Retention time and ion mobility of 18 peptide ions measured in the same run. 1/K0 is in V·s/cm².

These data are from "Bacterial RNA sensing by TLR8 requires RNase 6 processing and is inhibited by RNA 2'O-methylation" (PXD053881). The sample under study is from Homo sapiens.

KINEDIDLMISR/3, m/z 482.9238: 52.8 min, 1/K0 0.791
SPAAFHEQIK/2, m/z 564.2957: 13.0 min, 1/K0 0.903
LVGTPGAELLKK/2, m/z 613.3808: 35.1 min, 1/K0 0.945
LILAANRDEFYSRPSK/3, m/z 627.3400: 36.8 min, 1/K0 0.887
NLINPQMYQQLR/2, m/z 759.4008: 63.0 min, 1/K0 0.996
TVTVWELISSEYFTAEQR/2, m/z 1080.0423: 92.5 min, 1/K0 1.209
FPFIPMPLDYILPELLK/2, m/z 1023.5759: 95.4 min, 1/K0 1.171
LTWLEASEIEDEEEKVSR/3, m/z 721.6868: 70.0 min, 1/K0 0.902
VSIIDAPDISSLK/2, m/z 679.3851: 70.1 min, 1/K0 0.955
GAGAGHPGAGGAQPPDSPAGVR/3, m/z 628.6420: 14.7 min, 1/K0 0.852
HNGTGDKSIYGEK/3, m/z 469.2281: 4.3 min, 1/K0 0.794
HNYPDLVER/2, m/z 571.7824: 20.3 min, 1/K0 0.882
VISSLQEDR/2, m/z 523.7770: 15.2 min, 1/K0 0.847
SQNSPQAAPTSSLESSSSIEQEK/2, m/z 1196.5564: 34.3 min, 1/K0 1.261
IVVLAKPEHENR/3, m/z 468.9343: 10.7 min, 1/K0 0.793
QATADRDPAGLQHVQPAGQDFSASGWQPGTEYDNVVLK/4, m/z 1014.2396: 69.6 min, 1/K0 0.950
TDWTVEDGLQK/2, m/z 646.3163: 45.7 min, 1/K0 0.913
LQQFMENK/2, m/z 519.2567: 19.8 min, 1/K0 0.850